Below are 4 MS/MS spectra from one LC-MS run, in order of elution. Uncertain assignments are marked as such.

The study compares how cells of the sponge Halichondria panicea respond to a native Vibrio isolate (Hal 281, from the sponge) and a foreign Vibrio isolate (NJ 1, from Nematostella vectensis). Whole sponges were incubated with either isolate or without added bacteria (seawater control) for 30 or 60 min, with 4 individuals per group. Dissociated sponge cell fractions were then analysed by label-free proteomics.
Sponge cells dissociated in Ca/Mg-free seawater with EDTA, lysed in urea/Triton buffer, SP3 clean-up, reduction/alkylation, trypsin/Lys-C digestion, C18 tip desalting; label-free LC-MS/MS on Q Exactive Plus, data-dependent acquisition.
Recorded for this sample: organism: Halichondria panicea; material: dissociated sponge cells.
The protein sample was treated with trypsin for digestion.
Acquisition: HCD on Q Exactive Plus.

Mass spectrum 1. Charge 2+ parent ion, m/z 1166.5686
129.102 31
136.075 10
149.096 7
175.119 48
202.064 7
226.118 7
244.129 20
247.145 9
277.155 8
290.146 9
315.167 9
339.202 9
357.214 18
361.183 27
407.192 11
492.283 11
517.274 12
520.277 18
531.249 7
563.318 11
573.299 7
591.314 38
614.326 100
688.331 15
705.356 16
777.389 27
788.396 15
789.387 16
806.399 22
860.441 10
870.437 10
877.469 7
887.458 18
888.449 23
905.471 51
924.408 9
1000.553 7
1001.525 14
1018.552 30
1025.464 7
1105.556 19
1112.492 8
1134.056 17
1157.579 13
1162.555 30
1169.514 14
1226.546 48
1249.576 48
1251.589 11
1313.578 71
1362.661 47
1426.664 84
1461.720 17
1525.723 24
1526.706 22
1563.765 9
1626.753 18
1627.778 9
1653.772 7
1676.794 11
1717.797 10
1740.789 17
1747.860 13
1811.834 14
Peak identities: 175.119 (y1); 290.146 (y2); 361.183 (y3); 1525.723 (y15); 244.129 (b2); 357.214 (b3); 520.277 (b4); 591.314 (b5); 705.356 (b6); 806.399 (b7); 1747.860 (y18-CH4SO); 226.118 (b2-H2O); 339.202 (b3-H2O); 573.299 (b5-H2O); 688.331 (b6-NH3); 788.396 (b7-H2O); 492.283 (a4); 563.318 (a5); 315.167 (internal LSGG); 136.075 (immonium Y)
Putative peptide: KDLYANTALSGGTTM(ox)YPGIADR picked at isotope +1
Chance of being right: 90%
Order taken from the database: K1-D2, A8-I19

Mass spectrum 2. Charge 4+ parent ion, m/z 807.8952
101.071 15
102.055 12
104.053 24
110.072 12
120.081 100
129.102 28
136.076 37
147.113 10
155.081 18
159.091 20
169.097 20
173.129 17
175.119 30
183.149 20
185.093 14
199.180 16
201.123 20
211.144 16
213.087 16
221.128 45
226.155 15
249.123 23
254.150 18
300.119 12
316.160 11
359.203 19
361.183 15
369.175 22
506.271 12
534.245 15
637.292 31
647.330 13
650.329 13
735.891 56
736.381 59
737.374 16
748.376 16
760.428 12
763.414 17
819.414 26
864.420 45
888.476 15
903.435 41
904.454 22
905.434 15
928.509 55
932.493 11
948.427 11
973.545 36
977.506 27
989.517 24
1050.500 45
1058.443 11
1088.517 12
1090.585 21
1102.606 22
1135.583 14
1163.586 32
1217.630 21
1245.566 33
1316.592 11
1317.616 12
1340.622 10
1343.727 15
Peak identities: 175.119 (y1); 534.245 (y4); 647.330 (y5); 888.476 (y7); 989.517 (y8); 1102.606 (y9); 1217.630 (y10); 735.891 (y13 2+); 201.123 (a2); 101.071 (immonium Q); 102.055 (immonium E); 104.053 (immonium M)
Putative peptide: DLQNVSTGDVNVEMNAAPGVDLTQLLNNMR
Chance of being right: 90%
Order taken from the database: D1-A17, P18-V20, Q24-L25, N27-M29

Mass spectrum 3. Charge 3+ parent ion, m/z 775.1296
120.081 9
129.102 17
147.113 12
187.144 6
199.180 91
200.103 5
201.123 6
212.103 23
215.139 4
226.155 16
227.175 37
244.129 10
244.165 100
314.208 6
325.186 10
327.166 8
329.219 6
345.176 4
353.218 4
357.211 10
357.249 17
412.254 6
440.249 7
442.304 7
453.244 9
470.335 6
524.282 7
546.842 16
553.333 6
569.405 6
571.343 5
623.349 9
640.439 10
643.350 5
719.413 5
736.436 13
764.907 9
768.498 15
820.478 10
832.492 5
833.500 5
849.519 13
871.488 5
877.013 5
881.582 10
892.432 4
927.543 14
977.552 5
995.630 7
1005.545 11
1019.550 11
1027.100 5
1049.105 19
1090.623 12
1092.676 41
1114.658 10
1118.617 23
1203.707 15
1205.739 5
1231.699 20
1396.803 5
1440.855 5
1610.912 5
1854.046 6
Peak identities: 147.113 (y1); 244.165 (y2); 357.249 (y3); 470.335 (y4); 569.405 (y5); 553.333 (y10 2+); 1049.105 (y21 2+); 227.175 (b2); 1854.046 (b19); 129.102 (y1-H2O); 226.155 (y2-H2O); 199.180 (a2); 314.208 (internal VTI); 325.186 (internal INP)
Putative peptide: LLHGVTIASGGVLPN(deam)INPVLLPK
Chance of being right: 55%
Not ruled out: LLHGVTIASGGVLPNIN(deam)PVLLPK, probability 30%; another sequence or form, probability 15%
The peaks do not settle the modification site.

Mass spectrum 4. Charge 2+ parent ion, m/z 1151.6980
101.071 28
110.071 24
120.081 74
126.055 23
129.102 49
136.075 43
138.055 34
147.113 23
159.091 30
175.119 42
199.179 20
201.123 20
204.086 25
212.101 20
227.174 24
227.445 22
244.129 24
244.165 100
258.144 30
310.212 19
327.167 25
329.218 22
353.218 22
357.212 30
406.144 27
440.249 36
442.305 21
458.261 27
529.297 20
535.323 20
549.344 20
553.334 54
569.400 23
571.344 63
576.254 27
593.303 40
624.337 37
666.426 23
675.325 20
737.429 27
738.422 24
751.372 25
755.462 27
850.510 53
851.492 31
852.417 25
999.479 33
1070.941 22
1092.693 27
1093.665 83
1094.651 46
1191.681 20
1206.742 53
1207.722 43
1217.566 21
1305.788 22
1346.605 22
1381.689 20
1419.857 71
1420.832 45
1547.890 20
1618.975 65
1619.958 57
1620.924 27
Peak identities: 147.113 (y1); 244.165 (y2); 569.400 (y5); 1093.665 (y10); 1206.742 (y11); 1419.857 (y14); 227.174 (b2); 571.344 (b6); 755.462 (b8); 129.102 (y1-H2O); 353.218 (b4-H2O); 553.334 (b6-H2O); 666.426 (b7-H2O); 199.179 (a2); 244.129 (internal SGV); 258.144 (internal LSG); 310.212 (internal VLP); 357.212 (internal LSGV); 624.337 (internal PN(deam)IQAV); 101.071 (immonium Q)
Putative peptide: LLSGVTIAQGGVLPN(deam)IQAVLLPK
Chance of being right: 60%
Not ruled out: LLSGVTIAQGGVLPNIQ(deam)AVLLPK, probability 30%
The peaks do not settle the modification site.